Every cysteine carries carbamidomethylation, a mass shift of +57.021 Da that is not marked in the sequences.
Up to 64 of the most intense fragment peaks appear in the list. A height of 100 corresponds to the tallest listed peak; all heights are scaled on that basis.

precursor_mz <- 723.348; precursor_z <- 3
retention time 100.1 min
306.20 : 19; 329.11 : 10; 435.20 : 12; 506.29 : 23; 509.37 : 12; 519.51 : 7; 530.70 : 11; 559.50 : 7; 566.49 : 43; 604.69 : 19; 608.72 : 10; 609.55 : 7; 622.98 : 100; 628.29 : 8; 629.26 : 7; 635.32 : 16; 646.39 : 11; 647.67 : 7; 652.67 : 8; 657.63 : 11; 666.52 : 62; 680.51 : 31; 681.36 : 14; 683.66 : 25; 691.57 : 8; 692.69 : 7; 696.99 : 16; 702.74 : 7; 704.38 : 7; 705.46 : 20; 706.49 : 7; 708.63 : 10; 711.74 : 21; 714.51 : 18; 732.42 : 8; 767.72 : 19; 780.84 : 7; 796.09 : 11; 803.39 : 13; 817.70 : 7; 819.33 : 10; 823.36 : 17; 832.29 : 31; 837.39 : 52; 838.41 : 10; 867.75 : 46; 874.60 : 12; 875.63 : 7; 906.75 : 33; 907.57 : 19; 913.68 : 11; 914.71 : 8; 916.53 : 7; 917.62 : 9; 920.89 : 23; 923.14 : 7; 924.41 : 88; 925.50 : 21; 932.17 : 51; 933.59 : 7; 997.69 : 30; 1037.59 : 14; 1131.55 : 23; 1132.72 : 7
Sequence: KAEPGYGPLFAISDSEAEMR - very strong, 99%
Elemental formula: C95H146N24O32S
Bonds covered: 11 of 19
From protein: Putative formate dehydrogenase SAV2309 (SAV2309, Q931G2)
Residues: 234-253
Order not shown by the fragments: K1-E3, P4-Y6, G7-F10, D14-S15
Ion assignments: [(306.20, "y2"), (329.11, "b3"), (435.20, "y3"), (506.29, "y4"), (519.51, "y9++"), (530.70, "b10++"), (566.49, "b11++"), (622.98, "b12++"), (635.32, "y5"), (646.39, "b6"), (666.52, "b13++"), (704.38, "y6-H2O"), (767.72, "b15++"), (819.33, "y7-H2O"), (832.29, "b16++"), (837.39, "y7"), (838.41, "y7 M+1"), (867.75, "b17++"), (920.89, "y17++"), (923.14, "b18-H2O++"), (924.41, "y8"), (925.50, "y8 M+1"), (932.17, "b18++"), (997.69, "b19++"), (1037.59, "y9"), (1131.55, "b11"), (1132.72, "b11 M+1")]

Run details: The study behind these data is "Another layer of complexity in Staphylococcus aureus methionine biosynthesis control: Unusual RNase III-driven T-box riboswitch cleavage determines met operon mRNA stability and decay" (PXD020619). Origin (species): Staphylococcus aureus subsp. aureus str. Newman. Cleaved with trypsin. Fragment ions were generated by CID. Fragment tolerance: 0.5 m/z.